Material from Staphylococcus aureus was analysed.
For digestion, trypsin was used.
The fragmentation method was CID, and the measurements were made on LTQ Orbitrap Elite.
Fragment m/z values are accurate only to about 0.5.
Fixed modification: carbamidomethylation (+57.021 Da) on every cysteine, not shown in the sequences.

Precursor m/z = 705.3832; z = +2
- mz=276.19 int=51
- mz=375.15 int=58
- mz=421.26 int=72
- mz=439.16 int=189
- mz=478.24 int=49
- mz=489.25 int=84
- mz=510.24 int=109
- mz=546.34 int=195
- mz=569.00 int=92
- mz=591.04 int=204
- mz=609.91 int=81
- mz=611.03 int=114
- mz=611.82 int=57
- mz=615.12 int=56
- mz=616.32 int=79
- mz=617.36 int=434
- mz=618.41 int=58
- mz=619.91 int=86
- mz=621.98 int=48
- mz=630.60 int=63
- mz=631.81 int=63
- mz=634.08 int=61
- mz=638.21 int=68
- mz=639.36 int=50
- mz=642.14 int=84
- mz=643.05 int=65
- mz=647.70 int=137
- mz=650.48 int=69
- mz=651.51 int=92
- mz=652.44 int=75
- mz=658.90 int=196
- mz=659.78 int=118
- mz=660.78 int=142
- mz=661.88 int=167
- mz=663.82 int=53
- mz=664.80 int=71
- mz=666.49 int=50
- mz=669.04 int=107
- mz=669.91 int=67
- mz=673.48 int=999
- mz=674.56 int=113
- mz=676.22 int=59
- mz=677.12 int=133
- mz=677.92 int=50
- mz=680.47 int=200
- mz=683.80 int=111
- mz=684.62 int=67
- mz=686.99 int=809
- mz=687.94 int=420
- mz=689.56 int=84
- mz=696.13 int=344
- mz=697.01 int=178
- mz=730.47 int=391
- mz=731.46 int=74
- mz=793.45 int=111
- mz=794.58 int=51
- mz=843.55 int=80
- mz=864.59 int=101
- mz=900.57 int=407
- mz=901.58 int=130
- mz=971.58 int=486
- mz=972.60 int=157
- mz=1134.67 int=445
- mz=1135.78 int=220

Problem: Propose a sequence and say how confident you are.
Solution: M[+15.9949]KYAGILAGGIGSR
Chance of being right: 99%

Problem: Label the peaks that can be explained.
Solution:
276.19 → b2
421.26 → b3-H2O
439.16 → b3
489.25 → y5
510.24 → b4
546.34 → y6
617.36 → y7
618.41 → y7 iso1
631.81 → y13++
680.47 → b6
696.13 → p-H2O++
730.47 → y8
731.46 → y8 iso1
793.45 → b7
794.58 → b7 iso1
843.55 → y9
864.59 → b8
900.57 → y10
901.58 → y10 iso1
971.58 → y11
972.60 → y11 iso1
1134.67 → y12
1135.78 → y12 iso1

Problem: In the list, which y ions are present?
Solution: y5, y6, y7, y8, y9, y10, y11, y12 and y13.

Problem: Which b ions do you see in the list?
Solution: b2, b3, b4, b6, b7 and b8.

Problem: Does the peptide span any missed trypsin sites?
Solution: 1 found, after K2.

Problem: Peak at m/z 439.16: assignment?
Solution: Peak m/z 439.16 -> b3: the first 3 residues (MKY), charge 1+.